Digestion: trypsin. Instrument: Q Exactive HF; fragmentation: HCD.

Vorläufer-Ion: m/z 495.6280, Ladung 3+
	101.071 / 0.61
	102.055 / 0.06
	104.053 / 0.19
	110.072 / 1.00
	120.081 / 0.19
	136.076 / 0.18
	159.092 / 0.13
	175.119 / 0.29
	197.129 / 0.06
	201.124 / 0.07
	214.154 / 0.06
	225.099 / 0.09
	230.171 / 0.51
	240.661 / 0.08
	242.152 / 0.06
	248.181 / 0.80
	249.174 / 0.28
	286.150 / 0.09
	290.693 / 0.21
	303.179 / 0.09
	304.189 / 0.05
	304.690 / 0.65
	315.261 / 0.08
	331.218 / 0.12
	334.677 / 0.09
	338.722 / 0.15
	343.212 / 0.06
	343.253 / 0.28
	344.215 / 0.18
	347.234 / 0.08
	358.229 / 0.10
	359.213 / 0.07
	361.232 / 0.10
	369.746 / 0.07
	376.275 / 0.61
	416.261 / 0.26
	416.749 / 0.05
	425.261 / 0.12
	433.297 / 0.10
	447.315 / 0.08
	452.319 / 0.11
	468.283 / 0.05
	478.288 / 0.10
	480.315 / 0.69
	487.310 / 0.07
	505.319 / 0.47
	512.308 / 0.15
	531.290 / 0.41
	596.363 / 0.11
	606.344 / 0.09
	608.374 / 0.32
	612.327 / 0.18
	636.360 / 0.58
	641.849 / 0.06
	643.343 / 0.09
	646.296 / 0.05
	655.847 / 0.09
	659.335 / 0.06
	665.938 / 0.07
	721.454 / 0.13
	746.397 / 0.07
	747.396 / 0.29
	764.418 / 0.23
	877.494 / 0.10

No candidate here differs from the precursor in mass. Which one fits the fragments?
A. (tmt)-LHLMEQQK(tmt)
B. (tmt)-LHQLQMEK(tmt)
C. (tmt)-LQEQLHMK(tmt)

B; (tmt)-LHQLQMEK(tmt). Series b and y, matched ions: 4 for A, 13 for B and 2 for C.

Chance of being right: 99%
Fragment ions:
376.275,y1
505.319,y2
636.360,y3
764.418,y4
877.494,y5
343.253,b1
480.315,b2
240.661,b2++
608.374,b3
304.690,b3++
721.454,b4
361.232,b4++
425.261,b5++
487.310,y2-H2O
746.397,y4-H2O
747.396,y4-NH3
416.261,b5-H2O++
416.749,b5-NH3++
315.261,a1
452.319,a2
214.154,int QL-CO
242.152,int QL
101.071,Q immonium
102.055,E immonium
104.053,M immonium
110.072,H immonium
230.171,intact tag